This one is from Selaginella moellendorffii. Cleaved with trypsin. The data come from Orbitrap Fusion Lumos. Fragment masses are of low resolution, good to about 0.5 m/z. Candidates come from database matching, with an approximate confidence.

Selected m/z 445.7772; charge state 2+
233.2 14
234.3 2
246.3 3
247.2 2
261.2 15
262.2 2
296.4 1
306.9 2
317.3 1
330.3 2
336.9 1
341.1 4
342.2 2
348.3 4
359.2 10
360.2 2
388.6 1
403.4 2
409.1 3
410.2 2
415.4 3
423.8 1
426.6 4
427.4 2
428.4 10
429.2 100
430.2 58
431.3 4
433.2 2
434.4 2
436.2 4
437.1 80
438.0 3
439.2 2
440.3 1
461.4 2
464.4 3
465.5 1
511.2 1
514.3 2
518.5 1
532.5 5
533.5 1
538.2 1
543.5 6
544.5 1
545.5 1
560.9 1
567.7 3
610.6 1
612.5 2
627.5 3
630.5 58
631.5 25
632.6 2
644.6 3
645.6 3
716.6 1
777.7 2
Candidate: LFSLAIAR
Estimated confidence: very high
PTMs: none | Elemental formula: C42H71N11O10 | Calculated monoisotopic mass: 889.5385 Da | Matched intensity: 48% | Bond coverage: 5 of 7 | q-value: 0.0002 | Taxon: Selaginella moellendorffii | Neutral mass: 889.540 Da | Order not shown by the fragments: L4-A5, A7-R8
Annotation:
ion	m/z
a2	233.2
y2	246.3
b2	261.2
b3	348.3
y3	359.2
y3 M+1	360.2
parent-H2O^2+	437.1
b5	532.5
b5 M+1	533.5
y5	543.5
y5 M+1	544.5
y6-H2O	612.5
b6-H2O	627.5
y6	630.5
y6 M+1	631.5
y7	777.7